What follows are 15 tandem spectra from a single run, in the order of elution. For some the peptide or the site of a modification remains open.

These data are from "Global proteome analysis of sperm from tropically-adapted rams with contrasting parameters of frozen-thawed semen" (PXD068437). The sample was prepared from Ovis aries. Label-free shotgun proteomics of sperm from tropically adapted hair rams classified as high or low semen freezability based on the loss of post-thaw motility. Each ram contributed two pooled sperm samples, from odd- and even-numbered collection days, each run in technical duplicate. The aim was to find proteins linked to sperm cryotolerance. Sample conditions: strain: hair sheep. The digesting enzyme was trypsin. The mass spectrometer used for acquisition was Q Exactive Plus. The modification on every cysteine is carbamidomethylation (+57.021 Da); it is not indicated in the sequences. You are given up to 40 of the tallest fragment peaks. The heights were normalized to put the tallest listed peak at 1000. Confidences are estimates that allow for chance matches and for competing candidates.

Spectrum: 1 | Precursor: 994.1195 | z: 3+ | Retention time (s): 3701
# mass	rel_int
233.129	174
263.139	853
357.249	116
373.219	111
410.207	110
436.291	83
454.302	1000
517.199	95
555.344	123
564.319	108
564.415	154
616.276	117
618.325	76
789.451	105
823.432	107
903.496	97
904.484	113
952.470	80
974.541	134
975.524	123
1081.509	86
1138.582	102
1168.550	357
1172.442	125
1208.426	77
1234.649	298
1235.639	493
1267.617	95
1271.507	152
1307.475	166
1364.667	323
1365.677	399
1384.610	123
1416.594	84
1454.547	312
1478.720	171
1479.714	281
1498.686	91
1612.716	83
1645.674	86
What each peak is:
y3 +PIK	357.249
y4 +P	454.302
y5 +T	555.344
y7 +SF	789.451
y8 +N[Deamidated]	904.484
y9 +A	975.524
y10 +Y	1138.582
y11 +P	1235.639
y11^2	618.325
b5	517.199
b13	1416.594
Likeliest peptide: GTNEDMVFHGNVDNNTPYAN[Deamidated]SFTPPIK, probability 85%
Modified residues: deamidation on N20
Calculated mass: 2979.3345 Da
Matched intensity: 31%
Species: Ovis aries

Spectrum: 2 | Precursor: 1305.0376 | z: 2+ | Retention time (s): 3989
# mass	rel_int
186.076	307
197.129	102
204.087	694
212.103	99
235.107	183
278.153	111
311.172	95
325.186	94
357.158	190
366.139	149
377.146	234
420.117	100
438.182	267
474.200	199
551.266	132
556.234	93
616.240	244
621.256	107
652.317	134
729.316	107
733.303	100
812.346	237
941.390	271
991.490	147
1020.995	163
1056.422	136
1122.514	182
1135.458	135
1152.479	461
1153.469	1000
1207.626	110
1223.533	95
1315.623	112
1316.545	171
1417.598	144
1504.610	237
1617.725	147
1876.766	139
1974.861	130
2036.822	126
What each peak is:
y2 +MK	278.153
y3 +C	438.182
y4 +L	551.266
y5 +T	652.317
y6 +C	812.346
y7 +E	941.390
y8 +N[Deamidated]	1056.422
y9 +P	1153.469
y10 +Y	1316.545
y11 +T	1417.598
y12 +S	1504.610
y13 +L	1617.725
y16 +GSD	1876.766
y17 +C	2036.822
b3 +DFN	377.146
b4 +P	474.200
b6 +VC	733.303
y9-H2O	1135.458
b5-NH3	556.234
a2	235.107
int. PV	197.129
int. NP	212.103
int. NPV	311.172
int. PVC	357.158
int. CGSD	420.117
int. PVCGSD	616.240
Likeliest peptide: DFNPVCGSDLSTYPN[Deamidated]ECTLCMK, probability 98%
Modified residues: deamidation on N15
Calculated mass: 2608.0590 Da
Matched intensity: 64%

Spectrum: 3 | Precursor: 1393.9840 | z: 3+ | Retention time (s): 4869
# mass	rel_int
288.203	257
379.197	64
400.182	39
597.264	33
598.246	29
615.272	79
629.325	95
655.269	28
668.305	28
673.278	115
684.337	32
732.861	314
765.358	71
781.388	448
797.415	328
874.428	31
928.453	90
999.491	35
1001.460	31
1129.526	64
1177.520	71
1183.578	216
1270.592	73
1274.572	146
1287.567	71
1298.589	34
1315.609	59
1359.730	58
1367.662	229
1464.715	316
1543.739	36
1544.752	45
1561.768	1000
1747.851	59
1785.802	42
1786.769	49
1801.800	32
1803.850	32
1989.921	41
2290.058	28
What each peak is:
y2 +LR	288.203
y5 +PED	629.325
y7 +PA	797.415
y8 +M	928.453
y9 +A	999.491
y11 +PS	1183.578
y13 +PS	1367.662
y13^2	684.337
y14 +P	1464.715
y14^2	732.861
y15 +P	1561.768
y15^2	781.388
y16 +W	1747.851
y16^2	874.428
b4	400.182
b6 +SQ	615.272
y15-NH3	1544.752
b6-H2O	597.264
b6-NH3	598.246
int. PPPS	379.197
Likeliest peptide: ANVDSQPSDSTANPW[Oxidation]SSAGSTLNQWPPPSPSAMPAPEDLR isolated at M+1, probability 75%; alternatively ANVDSQP[Oxidation]SDSTANPWSSAGSTLNQWPPPSPSAMPAPEDLR isolated at M+1, probability 5%; alternatively ANVDSQPSDSTANP[Oxidation]WSSAGSTLNQWPPPSPSAMPAPEDLR isolated at M+1, probability 5%
The doubt is over which residue is modified.

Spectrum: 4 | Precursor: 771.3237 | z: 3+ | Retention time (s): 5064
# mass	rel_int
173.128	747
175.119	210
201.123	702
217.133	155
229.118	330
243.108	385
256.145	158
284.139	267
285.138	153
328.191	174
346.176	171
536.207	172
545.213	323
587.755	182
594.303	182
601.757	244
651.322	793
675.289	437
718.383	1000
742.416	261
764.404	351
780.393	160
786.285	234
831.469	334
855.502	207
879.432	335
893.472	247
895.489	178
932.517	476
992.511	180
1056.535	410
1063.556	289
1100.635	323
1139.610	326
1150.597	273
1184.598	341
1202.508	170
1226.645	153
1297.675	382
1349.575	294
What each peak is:
b2 +HF	285.138
b9^2	545.213
b10 +I	1202.508
b10^2	601.757
b11 +F	1349.575
b11^2	675.289
b9-H2O^2	536.207
Likeliest peptide: HFDCTFHGSIFPWCSLDAD, probability 60%

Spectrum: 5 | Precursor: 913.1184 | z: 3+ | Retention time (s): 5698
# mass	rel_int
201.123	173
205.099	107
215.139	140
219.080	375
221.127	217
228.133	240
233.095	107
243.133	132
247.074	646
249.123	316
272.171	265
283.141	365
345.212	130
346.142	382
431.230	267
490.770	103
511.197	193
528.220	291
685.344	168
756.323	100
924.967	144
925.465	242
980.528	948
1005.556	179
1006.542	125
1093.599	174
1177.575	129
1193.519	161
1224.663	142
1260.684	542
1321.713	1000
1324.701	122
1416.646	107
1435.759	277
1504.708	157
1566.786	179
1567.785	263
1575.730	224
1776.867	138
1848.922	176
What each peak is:
y2 +PR	272.171
y5 +HFE	685.344
y8 +PVV	980.528
y8^2	490.770
y9 +L	1093.599
y10 +M	1224.663
y11 +P	1321.713
y12 +N	1435.759
y13 +M	1566.786
y16 +PGQ	1848.922
y16^2	924.967
b2 +DM	247.074
b3 +V	346.142
b7-H2O	756.323
a2	219.080
int. IE-CO	215.139
int. IE	243.133
int. PGQ	283.141
int. PGQMN	528.220
y16^2 isotope	925.465
y13 isotope	1567.785
Likeliest peptide: DMVIEDALPGQMNPMLPVVHFEPR isolated at M+2, probability 90%
Modified residues: none
Calculated mass: 2734.3281 Da
Matched intensity: 64%

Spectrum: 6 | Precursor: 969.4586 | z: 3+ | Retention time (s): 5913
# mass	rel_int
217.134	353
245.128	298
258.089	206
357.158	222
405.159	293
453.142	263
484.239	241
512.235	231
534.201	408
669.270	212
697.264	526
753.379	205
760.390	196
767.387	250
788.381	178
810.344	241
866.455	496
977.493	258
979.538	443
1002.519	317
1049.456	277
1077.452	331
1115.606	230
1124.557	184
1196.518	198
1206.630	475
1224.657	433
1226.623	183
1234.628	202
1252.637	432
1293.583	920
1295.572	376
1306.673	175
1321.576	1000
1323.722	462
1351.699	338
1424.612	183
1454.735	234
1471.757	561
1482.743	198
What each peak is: none
Likeliest peptide: no reliable match

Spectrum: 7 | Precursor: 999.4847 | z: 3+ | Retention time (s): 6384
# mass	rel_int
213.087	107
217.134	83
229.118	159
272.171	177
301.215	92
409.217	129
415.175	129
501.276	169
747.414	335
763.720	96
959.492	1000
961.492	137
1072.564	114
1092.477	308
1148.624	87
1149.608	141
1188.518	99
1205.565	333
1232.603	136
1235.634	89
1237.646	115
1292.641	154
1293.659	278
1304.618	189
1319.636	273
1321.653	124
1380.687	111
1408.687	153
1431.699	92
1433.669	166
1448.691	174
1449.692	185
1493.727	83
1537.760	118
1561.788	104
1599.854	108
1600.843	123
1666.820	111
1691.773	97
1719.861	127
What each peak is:
y2 +PR	272.171
y4 +TQ	501.276
y6 +FV	747.414
y8 +PD	959.492
y9 +L	1072.564
y10 +C	1232.603
y11 +S	1319.636
y12 +E	1448.691
y13 +L	1561.788
b3 +NHY	415.175
b9	1092.477
b10 +L	1205.565
b11 +V	1304.618
b12 +E	1433.669
y24-H2O^2	1431.699
b10-NH3	1188.518
int. PD	213.087
int. VE	229.118
y12 isotope	1449.692
Likeliest peptide: NHYLNTYEGLVELESCLPDFVTQPR isolated at M+2, probability 99%
Modified residues: only the fixed ones
Calculated mass: 2993.4229 Da
Matched intensity: 62%

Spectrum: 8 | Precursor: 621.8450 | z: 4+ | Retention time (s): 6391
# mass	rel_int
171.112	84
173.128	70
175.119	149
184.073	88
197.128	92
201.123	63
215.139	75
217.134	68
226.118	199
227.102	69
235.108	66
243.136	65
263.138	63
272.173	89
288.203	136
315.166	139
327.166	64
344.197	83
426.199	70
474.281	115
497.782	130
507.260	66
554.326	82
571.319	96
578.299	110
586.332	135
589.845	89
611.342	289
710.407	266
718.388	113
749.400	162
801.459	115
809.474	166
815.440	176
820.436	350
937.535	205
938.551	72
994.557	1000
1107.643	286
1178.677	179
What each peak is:
y1 +R	175.119
y2 +L	288.203
y3 +W	474.281
y4 +H	611.342
y5 +V	710.407
y6 +V	809.474
y8 +GA	937.535
y9 +G	994.557
y9^2	497.782
y10 +I	1107.643
y10^2	554.326
y11 +A	1178.677
y11^2	589.845
b5	586.332
b6 +Y	749.400
b7 +A	820.436
b2-NH3	226.118
int. VA	171.112
int. PV	197.128
int. LE-CO	215.139
int. YA	235.108
int. LE	243.136
int. GSVA	315.166
int. PVF	344.197
int. PVFY	507.260
int. PVFYA	578.299
Likeliest peptide: NKPVFYALEGSVAIGGAVVHWLR isolated at M+1, probability 99%
Modified residues: none
Calculated mass: 2482.3485 Da
Matched intensity: 80%
Species: Ovis aries

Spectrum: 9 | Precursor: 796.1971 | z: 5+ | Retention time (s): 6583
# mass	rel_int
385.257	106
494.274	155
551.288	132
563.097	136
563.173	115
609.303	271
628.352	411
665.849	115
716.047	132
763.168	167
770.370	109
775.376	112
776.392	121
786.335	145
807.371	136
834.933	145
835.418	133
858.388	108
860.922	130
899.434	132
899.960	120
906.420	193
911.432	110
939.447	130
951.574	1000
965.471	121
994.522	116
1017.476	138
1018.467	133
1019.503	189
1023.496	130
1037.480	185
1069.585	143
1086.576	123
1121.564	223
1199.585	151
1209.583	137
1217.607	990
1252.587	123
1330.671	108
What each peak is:
y3 +IPR	385.257
y5 +GW	628.352
y8 +PIL	951.574
y14^2	834.933
b8	1037.480
b10 +SK	1252.587
Likeliest peptide: TFDFEHFLSKPEQLTLNMEDDEETKPILGWIPR isolated at M+1, probability 55%

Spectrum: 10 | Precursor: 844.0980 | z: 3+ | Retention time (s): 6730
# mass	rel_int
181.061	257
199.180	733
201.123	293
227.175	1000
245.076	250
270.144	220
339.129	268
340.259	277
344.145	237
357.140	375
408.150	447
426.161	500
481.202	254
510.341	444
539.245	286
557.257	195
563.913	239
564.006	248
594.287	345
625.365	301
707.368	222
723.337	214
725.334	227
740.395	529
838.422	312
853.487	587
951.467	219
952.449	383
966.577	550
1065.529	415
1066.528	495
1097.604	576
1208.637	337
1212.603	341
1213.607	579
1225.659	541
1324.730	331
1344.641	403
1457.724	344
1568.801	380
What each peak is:
y4	510.341
y5 +D	625.365
y6 +D	740.395
y7 +L	853.487
y9 +ML	1097.604
y10 +Q	1225.659
y11 +V	1324.730
y13 +DE	1568.801
y10-NH3	1208.637
b4-H2O	357.140
b6-H2O	557.257
int. VDE	344.145
int. LDDH	481.202
Likeliest peptide: ESGTSILSSVDEVQMLLDDHIIK isolated at M+1, probability 90%
Modified residues: none
Calculated mass: 2528.2680 Da
Matched intensity: 34%

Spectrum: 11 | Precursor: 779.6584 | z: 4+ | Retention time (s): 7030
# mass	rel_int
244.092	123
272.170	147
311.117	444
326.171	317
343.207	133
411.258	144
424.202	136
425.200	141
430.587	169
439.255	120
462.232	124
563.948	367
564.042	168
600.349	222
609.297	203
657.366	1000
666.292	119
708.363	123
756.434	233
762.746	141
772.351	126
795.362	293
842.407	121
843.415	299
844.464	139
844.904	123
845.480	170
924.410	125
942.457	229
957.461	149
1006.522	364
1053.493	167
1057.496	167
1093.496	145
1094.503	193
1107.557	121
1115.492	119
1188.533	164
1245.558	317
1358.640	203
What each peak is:
y2 +PR	272.170
y3 +A	343.207
y6 +GSI	600.349
y7 +G	657.366
y8 +V	756.434
y10 +YS	1006.522
b3 +LPD	326.171
b4 +L	439.255
a4	411.258
Likeliest peptide: LPDLPIGLVFHTMVTCGGTVYSVGGSIAPR isolated at M+1, probability 90%
Modified residues: only the fixed ones
Calculated mass: 3113.6042 Da
Matched intensity: 32%
Species: Ovis aries

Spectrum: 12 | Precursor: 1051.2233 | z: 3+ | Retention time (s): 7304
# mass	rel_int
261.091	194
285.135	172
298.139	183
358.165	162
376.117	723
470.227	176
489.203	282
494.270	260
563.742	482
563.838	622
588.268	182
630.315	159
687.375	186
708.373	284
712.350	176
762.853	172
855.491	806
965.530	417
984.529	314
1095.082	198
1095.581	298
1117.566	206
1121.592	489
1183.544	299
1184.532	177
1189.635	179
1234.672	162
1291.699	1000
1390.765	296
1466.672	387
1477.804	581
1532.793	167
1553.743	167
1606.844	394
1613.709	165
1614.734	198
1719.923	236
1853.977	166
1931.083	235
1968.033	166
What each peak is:
y7	855.491
y8 +E	984.529
y9 +H	1121.592
y10 +L	1234.672
y11 +G	1291.699
y12 +V	1390.765
y13 +S	1477.804
y14 +E	1606.844
y15 +L	1719.923
y17^2 +PL	965.530
y20^2 +SGD	1095.082
b5	588.268
y12-NH3^2	687.375
int. ME	261.091
int. MED	376.117
int. MEDI	489.203
y20^2 isotope	1095.581
Likeliest peptide: LVMEDIFISGDPLLESVGLHEPLVEELR isolated at M+2, probability 90%
Modified residues: none
Calculated mass: 3148.6366 Da
Matched intensity: 56%

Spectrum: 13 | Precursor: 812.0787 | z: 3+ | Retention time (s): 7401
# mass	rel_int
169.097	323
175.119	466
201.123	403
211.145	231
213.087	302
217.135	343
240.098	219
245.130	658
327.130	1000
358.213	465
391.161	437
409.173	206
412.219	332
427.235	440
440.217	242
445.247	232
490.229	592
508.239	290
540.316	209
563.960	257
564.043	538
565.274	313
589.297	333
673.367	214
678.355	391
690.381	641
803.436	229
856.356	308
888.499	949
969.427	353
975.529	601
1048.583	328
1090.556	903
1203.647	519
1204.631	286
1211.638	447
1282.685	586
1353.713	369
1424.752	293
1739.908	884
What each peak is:
y1 +R	175.119
y4 +FNE	565.274
y5 +I	678.355
y7 +PI	888.499
y8 +S	975.529
y9 +D	1090.556
y10 +L	1203.647
b8-NH3	856.356
b9-NH3	969.427
int. FNE	391.161
Likeliest peptide: VNMDNDIALLMLDSPIIFNER isolated at M+1, probability 90%
Modified residues: none
Calculated mass: 2432.2080 Da
Matched intensity: 31%
Species: Ovis aries

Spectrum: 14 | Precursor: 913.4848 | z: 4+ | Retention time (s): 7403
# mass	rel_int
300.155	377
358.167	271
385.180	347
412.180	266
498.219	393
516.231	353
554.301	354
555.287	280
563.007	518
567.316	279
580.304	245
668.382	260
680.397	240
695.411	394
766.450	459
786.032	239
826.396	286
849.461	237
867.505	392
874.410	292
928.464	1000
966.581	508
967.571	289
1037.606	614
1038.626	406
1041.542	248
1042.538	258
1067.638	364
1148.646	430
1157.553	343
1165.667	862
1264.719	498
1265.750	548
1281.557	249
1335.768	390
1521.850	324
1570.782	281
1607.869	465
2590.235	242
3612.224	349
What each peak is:
y6	695.411
y7 +A	766.450
y8 +T	867.505
y9 +V	966.581
y10 +A	1037.606
y11 +Q	1165.667
y12 +V	1264.719
y13 +A	1335.768
y13^2	668.382
b5	516.231
y11-NH3	1148.646
b5-H2O	498.219
b8-H2O	826.396
int. DAL	300.155
int. AQNA	385.180
Likeliest peptide: SLEDALSQTACITQQAIVAQNAAVQAVTAHANILK isolated at M+2, probability 90%
Modified residues: only the fixed ones
Calculated mass: 3647.8941 Da
Matched intensity: 43%

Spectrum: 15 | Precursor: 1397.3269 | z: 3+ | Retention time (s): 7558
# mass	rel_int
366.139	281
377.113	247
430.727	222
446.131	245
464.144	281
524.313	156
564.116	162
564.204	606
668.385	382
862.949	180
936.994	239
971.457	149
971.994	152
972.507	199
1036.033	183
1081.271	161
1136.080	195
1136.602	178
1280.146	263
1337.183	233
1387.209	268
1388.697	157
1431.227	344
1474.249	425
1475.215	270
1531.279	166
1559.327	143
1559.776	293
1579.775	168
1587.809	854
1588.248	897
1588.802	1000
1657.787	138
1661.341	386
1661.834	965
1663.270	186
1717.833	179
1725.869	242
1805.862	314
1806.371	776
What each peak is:
y5	668.385
y15^2	862.949
y17^2 +AF	971.994
y18^2 +Q	1036.033
y20^2 +SL	1136.080
y22^2 +CQ	1280.146
y24^2 +TL	1387.209
y26^2 +SS	1474.249
y29^2 +GGL	1587.809
y30^2 +F	1661.341
y31^2 +E	1725.869
y32^2 +C	1805.862
b3 +CTD	377.113
b4 +S	464.144
b4-H2O	446.131
y30^2 isotope	1661.834
y32^2 isotope	1806.371
Likeliest peptide: CTDSLCEFGGLSSTLCQSLQAFATACQAQGIRPPIWR isolated at M+3, probability 90%
Modified residues: only the fixed ones
Calculated mass: 4185.9493 Da
Matched intensity: 49%